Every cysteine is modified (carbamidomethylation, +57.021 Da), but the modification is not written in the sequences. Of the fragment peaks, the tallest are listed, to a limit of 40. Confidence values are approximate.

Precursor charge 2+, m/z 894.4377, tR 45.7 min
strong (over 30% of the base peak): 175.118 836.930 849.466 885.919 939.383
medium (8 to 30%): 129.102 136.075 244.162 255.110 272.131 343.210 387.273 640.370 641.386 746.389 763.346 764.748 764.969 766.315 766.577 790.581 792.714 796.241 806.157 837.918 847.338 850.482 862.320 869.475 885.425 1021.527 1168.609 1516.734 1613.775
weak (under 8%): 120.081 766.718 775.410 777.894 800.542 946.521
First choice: DRGYQFGDGIYEVIR, confident
Elemental formula: C80H118N22O25; Calculated monoisotopic mass: 1786.8638 Da; Explained intensity: 60%; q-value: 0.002; Protein: D-alanine aminotransferase (dat, O07597); Location: 21-35; Protein's organism: Bacillus subtilis; Stretches of unproven order: G3-Q5, G7-D8, G9-E12, V13-I14
Annotated peaks: 836.930: y14++; 849.466: y7; 939.383: b8; 175.118: y1; 885.919: parent-NH3++; 136.075: immonium Y; 387.273: y3; 1516.734: y13; 1613.775: b14; 1021.527: y9; 1168.609: y10; 272.131: b2; 885.425: parent-H2O++; 255.110: b2-NH3; 120.081: immonium F

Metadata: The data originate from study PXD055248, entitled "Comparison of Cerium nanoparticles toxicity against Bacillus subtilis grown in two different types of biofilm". Organism: Bacillus subtilis. Sample details: strain: NCIB3610. Cleavage enzyme: trypsin. The data come from Q Exactive.